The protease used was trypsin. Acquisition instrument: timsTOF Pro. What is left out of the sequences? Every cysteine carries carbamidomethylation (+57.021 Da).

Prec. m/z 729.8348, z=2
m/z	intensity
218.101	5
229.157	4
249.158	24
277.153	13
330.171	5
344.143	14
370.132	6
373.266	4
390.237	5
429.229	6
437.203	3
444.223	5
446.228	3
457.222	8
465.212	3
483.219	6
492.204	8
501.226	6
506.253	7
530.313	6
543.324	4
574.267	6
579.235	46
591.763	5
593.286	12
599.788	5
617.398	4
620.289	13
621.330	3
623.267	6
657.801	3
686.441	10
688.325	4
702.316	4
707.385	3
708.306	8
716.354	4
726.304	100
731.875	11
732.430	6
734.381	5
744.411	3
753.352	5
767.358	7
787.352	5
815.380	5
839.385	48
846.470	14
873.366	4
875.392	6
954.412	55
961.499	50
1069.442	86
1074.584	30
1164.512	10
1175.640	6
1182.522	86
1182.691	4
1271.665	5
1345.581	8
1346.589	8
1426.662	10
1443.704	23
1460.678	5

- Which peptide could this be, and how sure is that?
  - IYLDDLFSDSDR, near certain

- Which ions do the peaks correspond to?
  492.204 y4 | 579.235 y5 | 726.304 y6 | 839.385 y7 | 954.412 y8 | 1069.442 y9 | 1182.522 y10 | 591.763 y10^2 | 1345.581 y11 | 277.153 b2 | 390.237 b3 | 620.289 b5 | 1164.512 y10-H2O | 249.158 a2 | 344.143 int(LDD) | 1346.589 y11 isotope

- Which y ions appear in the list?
  y4, y5, y6, y7, y8, y9, y10 and y11.

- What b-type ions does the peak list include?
  b2, b3 and b5.

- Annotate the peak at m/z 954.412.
  Peak m/z 954.412 -> y8: the last 8 residues (DLFSDSDR), charge 1+.